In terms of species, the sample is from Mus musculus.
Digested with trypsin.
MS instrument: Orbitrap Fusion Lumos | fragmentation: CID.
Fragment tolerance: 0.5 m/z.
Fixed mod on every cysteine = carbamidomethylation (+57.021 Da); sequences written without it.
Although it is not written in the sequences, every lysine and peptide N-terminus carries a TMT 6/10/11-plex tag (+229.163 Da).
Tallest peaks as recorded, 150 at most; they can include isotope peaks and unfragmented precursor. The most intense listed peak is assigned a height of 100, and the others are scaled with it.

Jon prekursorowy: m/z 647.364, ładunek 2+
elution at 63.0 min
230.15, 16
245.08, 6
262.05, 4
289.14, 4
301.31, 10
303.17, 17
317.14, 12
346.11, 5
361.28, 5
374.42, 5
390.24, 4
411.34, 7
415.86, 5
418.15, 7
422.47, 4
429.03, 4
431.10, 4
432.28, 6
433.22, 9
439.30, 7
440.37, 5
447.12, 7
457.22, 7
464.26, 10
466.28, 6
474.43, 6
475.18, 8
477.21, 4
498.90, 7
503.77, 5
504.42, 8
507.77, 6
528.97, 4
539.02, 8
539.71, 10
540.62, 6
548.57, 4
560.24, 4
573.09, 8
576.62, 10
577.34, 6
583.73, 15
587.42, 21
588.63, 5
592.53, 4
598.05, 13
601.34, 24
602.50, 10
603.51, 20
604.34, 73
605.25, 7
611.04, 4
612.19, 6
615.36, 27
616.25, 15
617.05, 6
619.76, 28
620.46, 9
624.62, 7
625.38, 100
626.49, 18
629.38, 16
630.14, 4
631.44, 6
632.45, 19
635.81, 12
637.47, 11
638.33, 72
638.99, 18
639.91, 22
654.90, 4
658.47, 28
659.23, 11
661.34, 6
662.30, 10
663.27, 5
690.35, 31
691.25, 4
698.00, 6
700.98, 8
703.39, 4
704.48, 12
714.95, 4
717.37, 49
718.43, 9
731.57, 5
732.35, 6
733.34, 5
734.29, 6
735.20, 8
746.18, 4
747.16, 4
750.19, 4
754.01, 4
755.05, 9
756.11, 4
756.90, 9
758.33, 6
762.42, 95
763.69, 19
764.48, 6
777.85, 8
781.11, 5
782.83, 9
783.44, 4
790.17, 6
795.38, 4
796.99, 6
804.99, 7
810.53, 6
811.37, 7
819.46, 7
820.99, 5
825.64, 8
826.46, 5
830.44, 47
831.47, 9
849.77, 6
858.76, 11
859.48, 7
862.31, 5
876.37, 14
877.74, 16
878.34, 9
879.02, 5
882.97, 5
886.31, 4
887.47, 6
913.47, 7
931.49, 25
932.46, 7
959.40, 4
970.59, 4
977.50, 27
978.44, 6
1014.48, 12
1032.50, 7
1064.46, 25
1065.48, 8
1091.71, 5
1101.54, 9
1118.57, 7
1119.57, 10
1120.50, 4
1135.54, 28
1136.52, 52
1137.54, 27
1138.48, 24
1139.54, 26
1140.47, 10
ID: STGELLTTSR
How sure: very high, 99%
Next best: none
Modifications: only the fixed ones
Molecular formula: C51[13C]4H97N14[15N]O20
Calculated mass: 1292.7139 Da
Share of listed intensity explained: 28%
Backbone bonds with an ion: 9 of 9
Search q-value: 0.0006
Source protein: Evolutionarily conserved signaling intermediate in Toll pathway, mitochondrial (Ecsit, Q9QZH6)
Position in protein: 396-405
Species: Mus musculus
Measured neutral mass: 1292.713 Da
Annotation:
  245.08 y2-NH3
  262.05 y2
  317.14 b1
  390.24 a2
  418.15 b2
  457.22 b3-H2O
  464.26 y4
  475.18 b3
  560.24 y5-NH3
  577.34 y5
  604.34 b4
  605.25 b4 isotope
  638.33 prec-H2O++
  690.35 y6
  691.25 y6 isotope
  717.37 b5
  718.43 b5 isotope
  819.46 y7
  830.44 b6
  831.47 b6 isotope
  876.37 y8
  913.47 b7-H2O
  931.49 b7
  932.46 b7 isotope
  977.50 y9
  978.44 y9 isotope
  1014.48 b8-H2O
  1032.50 b8
  1101.54 b9-H2O
  1119.57 b9
  1120.50 b9 isotope